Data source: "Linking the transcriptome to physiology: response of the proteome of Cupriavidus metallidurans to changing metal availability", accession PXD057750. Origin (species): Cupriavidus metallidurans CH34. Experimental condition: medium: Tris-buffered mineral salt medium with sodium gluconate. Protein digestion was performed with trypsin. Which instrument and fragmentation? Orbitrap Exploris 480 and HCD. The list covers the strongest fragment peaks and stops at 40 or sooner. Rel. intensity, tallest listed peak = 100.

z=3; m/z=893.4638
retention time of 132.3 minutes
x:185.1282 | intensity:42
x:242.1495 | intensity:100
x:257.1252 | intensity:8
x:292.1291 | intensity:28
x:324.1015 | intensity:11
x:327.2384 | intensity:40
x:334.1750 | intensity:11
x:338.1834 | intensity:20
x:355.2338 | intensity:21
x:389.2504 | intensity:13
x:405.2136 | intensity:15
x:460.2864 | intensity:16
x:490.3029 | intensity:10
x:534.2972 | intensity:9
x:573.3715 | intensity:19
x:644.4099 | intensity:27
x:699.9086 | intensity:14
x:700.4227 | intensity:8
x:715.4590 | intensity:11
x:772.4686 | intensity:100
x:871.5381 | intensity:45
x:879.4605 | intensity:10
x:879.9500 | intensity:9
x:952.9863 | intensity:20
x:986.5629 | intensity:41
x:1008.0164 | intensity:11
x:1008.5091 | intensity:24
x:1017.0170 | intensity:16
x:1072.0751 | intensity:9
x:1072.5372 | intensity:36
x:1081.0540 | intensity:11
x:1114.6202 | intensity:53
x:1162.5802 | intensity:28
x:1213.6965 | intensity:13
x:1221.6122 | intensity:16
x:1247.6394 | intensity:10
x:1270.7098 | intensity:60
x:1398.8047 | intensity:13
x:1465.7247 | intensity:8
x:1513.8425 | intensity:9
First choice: ALGLYQQFDEDKGVQDVGAALATLR (very high)
PTMs: none | Formula: C118H188N32O39 | Monoisotopic mass: 2677.3711 Da | Precursor mass error: -0.6 ppm | Matched intensity: 88% | Bonds covered: 19 of 24 | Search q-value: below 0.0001 | Species: Cupriavidus metallidurans | Residues whose order the peaks leave open: A1-L2, D9-E10, G18-A19, T23-R25
Annotated peaks:
- 389.2504: y3 +TLR
- 460.2864: y4 +A
- 573.3715: y5 +L
- 644.4099: y6 +A
- 772.4686: y8 +GA
- 871.5381: y9 +V
- 986.5629: y10 +D
- 1114.6202: y11 +Q
- 1213.6965: y12 +V
- 1270.7098: y13 +G
- 1398.8047: y14 +K
- 699.9086: y14++
- 1513.8425: y15 +D
- 879.4605: y17++ +DE
- 952.9863: y18++ +F
- 1017.0170: y19++ +Q
- 1081.0540: y20++ +Q
- 1162.5802: y21++ +Y
- 1247.6394: y23++ +GL
- 185.1282: b2 +AL
- 242.1495: b3 +G
- 355.2338: b4 +L
- 1008.0164: y19-H2O++
- 1008.5091: y19-NH3++
- 1072.5372: y20-NH3++
- 327.2384: a4
- 257.1252: int(QQ)
- 292.1291: int(YQ)
- 334.1750: int(GLY)
- 405.2136: int(LYQ)